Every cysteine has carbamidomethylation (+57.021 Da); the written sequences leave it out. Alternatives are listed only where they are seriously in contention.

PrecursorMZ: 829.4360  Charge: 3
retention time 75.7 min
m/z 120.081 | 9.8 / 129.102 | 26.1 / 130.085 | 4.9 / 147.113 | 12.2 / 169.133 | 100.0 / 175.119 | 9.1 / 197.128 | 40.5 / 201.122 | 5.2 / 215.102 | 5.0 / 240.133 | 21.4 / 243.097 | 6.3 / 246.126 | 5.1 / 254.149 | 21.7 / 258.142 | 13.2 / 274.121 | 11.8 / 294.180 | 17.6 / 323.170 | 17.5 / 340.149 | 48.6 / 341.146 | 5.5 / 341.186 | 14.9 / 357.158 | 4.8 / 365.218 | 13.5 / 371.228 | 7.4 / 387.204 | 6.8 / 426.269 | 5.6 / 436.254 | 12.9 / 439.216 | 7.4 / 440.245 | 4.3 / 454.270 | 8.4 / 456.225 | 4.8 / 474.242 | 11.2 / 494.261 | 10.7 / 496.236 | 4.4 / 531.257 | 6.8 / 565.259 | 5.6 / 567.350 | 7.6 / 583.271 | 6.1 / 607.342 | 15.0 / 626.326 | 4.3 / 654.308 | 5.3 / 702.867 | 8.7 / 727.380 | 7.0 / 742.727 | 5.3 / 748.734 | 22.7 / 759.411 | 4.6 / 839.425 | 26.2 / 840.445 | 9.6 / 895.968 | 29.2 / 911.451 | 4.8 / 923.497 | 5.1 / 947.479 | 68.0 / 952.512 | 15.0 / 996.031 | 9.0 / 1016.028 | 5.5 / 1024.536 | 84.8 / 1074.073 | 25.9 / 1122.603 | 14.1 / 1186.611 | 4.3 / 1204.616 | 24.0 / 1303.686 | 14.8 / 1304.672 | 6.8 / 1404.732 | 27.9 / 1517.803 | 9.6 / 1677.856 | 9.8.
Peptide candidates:
1) [+27.9949]-DVPVGSIICITVEKPQDIEAFK, strong, 85%
2) another sequence or form, very weak, 15%
Modifications: formylation on the N-terminus | Theoretical neutral mass: 2485.2774 Da | Matched intensity: 90% | Cleavages seen: 17 of 21
Labelled peaks: 147.11 y1, 294.18 y2, 365.22 y3, 494.26 y4, 607.34 y5, 947.48 y8, 474.24 y8++, 1204.62 y10, 1303.69 y11, 1404.73 y12, 702.87 y12++, 1517.80 y13, 759.41 y13++, 1677.86 y14, 839.43 y14++, 895.97 y15++, 952.51 y16++, 996.03 y17++, 1024.54 y18++, 1074.07 y19++, 1122.60 y20++, 748.73 y20+++, 243.10 b2, 340.15 b3, 439.22 b4, 496.24 b5, 583.27 b6, 129.10 y1-H2O, 130.09 y1-NH3, 1186.61 y10-H2O, 1016.03 y18-NH3++, 565.26 b6-H2O, 215.10 a2, 169.13 internal VP-CO, 197.13 internal VP, 201.12 internal SI, 240.13 internal EK-H2O, 246.13 internal IC-CO, 254.15 internal PVG, 258.14 internal EK, 274.12 internal IC, 341.15 internal PQD, 341.19 internal PVGS, 371.23 internal GSII, 387.20 internal IIC, 454.27 internal VEKP, 567.35 internal PVGSII, 654.31 internal PQDIEA, 120.08 Imm-F, 1304.67 y11 isotope

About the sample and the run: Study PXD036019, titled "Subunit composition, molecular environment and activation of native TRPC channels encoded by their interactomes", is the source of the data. Species in the dataset: Mus musculus and Rattus norvegicus. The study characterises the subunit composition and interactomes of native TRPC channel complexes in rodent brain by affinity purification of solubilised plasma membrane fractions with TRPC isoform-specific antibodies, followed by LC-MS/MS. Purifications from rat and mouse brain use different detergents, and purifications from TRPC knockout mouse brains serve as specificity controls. Sample details: material: brain plasma membrane-enriched fraction; genotype: TRPC1 knockout; treatment: affinity purification with anti-TRPC1 antibodies (1A+1B); extract: solubilised in ComplexioLyte CL-91. Digestion of the proteins employed trypsin.